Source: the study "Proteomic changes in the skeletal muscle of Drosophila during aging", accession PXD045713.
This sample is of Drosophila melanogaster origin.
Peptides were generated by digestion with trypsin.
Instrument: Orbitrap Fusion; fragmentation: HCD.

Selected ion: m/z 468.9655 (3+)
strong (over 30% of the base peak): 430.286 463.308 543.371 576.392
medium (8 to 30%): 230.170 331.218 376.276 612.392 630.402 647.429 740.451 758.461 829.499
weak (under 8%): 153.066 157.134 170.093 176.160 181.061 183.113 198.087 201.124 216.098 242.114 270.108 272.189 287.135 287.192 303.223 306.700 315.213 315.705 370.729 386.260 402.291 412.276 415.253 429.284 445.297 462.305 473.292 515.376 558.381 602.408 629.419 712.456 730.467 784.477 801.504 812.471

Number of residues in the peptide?
Residues: 9.

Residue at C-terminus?
Lysine [K].

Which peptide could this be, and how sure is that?
1. (+229.16)-TVISQALSK(+229.16): 0.99

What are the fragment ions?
{"y1": 376.276, "y2": 463.308, "y3": 576.392, "y4": 647.429, "b1": 331.218, "b2": 430.286, "b3": 543.371, "b4": 630.402, "b5": 758.461, "b6": 829.499, "y2-H2O": 445.297, "y3-H2O": 558.381, "y4-H2O": 629.419, "y4-H2O++": 315.213, "y4-NH3++": 315.705, "b2-H2O": 412.276, "b4-H2O": 612.392, "b5-H2O": 740.451, "b6-NH3": 812.471, "a1": 303.223, "a2": 402.291, "a3": 515.376, "a4": 602.408, "a5": 730.467, "a6": 801.504, "IS-H2O internal": 183.113, "SQ-H2O internal": 198.087, "IS internal": 201.124, "SQ internal": 216.098, "SQA internal": 287.135, "cleaved tag": 230.170}

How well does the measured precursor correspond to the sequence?
Expected m/z 468.9657; deviation -0.5 ppm.

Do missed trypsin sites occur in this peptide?
Zero.